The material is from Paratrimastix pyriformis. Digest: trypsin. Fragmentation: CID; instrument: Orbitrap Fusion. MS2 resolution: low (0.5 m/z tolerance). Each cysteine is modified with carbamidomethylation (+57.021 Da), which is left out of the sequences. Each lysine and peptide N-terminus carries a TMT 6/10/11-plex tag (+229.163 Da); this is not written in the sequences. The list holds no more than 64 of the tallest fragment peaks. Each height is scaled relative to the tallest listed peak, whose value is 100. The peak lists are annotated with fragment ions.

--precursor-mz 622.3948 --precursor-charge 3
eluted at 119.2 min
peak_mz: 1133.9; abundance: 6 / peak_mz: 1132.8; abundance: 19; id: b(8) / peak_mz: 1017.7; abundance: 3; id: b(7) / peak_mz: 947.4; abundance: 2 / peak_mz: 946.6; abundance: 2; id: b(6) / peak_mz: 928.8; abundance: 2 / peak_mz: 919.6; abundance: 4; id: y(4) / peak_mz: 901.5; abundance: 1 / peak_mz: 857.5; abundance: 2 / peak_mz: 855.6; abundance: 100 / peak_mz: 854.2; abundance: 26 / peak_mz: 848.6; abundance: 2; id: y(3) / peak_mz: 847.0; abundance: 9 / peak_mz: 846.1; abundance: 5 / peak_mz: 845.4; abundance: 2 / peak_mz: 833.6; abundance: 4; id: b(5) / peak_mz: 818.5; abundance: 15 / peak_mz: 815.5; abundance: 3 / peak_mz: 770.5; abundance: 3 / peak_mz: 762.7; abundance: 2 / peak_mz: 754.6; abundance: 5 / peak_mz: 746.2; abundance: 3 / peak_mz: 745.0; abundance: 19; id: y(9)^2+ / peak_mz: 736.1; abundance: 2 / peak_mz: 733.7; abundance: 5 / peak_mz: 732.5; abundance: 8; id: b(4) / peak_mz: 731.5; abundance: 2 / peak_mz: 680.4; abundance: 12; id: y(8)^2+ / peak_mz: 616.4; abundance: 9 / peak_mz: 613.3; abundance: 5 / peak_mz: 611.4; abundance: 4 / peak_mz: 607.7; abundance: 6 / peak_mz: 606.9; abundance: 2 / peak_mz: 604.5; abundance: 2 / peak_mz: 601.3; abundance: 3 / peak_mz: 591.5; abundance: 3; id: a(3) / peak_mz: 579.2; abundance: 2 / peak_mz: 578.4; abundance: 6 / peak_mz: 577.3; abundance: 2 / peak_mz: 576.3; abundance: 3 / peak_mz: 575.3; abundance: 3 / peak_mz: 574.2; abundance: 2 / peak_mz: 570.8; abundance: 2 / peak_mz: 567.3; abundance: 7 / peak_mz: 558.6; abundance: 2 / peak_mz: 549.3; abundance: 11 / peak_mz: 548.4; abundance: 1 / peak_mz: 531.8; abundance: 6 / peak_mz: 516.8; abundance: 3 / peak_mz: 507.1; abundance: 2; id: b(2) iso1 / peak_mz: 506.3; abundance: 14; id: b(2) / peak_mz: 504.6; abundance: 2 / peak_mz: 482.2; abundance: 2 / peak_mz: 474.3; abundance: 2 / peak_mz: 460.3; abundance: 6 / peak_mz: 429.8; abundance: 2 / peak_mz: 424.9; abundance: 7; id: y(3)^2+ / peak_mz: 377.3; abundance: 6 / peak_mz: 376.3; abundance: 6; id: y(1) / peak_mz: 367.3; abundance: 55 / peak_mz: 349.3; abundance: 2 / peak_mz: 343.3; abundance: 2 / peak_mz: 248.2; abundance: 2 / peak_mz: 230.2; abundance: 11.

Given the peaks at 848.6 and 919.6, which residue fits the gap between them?
The difference is 71.0, which corresponds to alanine (A), residue mass 71.0.

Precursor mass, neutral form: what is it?
Evaluating 3 × (m/z − 1.00728) gives 1864.163 Da.

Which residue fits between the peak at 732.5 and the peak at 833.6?
Gap 101.1: threonine (T), residue mass 101.0.

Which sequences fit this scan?
FEILTLADKK 99%